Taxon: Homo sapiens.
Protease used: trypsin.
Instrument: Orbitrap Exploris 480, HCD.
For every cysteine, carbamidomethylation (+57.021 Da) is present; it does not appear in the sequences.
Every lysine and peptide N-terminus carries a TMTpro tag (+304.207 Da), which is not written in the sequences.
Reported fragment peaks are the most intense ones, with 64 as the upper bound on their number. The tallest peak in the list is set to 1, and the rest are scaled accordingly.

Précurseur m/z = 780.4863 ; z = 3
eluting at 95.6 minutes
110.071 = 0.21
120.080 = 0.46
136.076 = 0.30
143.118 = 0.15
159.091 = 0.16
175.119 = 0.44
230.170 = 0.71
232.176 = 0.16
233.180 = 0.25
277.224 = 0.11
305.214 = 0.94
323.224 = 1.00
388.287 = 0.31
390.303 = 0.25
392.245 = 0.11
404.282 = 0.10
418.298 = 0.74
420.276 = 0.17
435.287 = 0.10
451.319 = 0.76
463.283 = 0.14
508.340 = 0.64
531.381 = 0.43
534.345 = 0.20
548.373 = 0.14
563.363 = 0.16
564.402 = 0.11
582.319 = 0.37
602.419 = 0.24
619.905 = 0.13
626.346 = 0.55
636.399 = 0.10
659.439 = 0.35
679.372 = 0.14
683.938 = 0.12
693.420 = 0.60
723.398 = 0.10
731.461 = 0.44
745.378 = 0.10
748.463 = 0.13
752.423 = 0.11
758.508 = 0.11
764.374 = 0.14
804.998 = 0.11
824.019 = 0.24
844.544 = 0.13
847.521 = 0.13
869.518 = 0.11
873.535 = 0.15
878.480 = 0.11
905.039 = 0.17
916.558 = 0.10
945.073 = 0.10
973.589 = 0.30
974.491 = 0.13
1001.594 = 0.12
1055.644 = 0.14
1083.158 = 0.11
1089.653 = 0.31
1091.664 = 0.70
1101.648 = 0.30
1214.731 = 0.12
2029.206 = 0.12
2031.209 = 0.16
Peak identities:
451.319,y1 +K
508.340,y2 +G
636.399,y3 +Q
693.420,y4 +G
563.363,y5²⁺ +K
619.905,y6²⁺ +L
683.938,y7²⁺ +Q
748.463,y8²⁺ +E
804.998,y9²⁺ +L
869.518,y10²⁺ +E
905.039,y11²⁺ +A
418.298,b1 +L
531.381,b2 +L
602.419,b3 +A
731.461,b4 +E
844.544,b5 +L
973.589,b6 +E
1101.648,b7 +Q
1214.731,b8 +L
824.019,b9²⁺ +K
916.558,b11²⁺ +GQ
945.073,b12²⁺ +G
390.303,a1
305.214,whole tag
Possible peptides:
  LLAELEQLKGQGK, probability 99%
Modifications: only the fixed ones
Chemical formula: C87[13C]21H186N20[15N]6O29
Backbone bonds with an ion: 12 of 12
Source protein: Vimentin (VIM, P08670)
Precursor neutral mass: 2338.437 Da